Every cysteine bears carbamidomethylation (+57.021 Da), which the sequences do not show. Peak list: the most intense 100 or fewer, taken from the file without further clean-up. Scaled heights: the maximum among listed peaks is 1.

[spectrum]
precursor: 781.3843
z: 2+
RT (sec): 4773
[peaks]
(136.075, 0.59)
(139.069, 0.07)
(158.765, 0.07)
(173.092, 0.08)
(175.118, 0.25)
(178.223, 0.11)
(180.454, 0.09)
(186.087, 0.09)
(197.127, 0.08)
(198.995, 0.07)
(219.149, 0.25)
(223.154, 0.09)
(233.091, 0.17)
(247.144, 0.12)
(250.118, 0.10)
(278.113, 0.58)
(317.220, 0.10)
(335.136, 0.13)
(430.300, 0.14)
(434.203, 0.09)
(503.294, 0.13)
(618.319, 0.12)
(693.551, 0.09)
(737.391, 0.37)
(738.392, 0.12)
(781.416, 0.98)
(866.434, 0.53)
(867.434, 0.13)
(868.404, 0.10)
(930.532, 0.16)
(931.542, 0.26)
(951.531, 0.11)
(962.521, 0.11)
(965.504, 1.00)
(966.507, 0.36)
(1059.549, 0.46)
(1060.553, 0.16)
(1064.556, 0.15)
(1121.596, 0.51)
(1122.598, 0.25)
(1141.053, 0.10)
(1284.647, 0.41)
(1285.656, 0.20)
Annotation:
- y_1, 175.118
- y_4, 503.294
- y_6, 737.391
- y_7, 866.434
- y_8, 965.504
- y_9, 1064.556
- y_10, 1121.596
- y_11, 1284.647
- b_2, 278.113
- a_2, 250.118
- internal NYG, 335.136
- internal NYGV, 434.203
- immonium Y, 136.075
- y_6 iso1, 738.392
- y_7 iso1, 867.434
- y_8 iso1, 966.507
- y_10 iso1, 1122.598
- y_11 iso1, 1285.656
Putative IDs:
- YNYGVVESFTVQR	confident
Formula: C71H104N18O22
Calculated mass: 1560.7573 Da
Matched intensity: 58%
Bonds covered: 8 of 12
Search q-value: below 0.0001
Precursor neutral mass: 1560.754 Da

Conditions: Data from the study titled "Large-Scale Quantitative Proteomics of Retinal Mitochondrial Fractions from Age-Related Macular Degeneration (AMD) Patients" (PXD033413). Source species: Homo sapiens. Experimental condition: material: retinal pigment epithelium, organelle-enriched fraction; clinical group: no AMD (Minnesota Grading System stage 1). Digestion protease: trypsin. MS used: Orbitrap Fusion Lumos.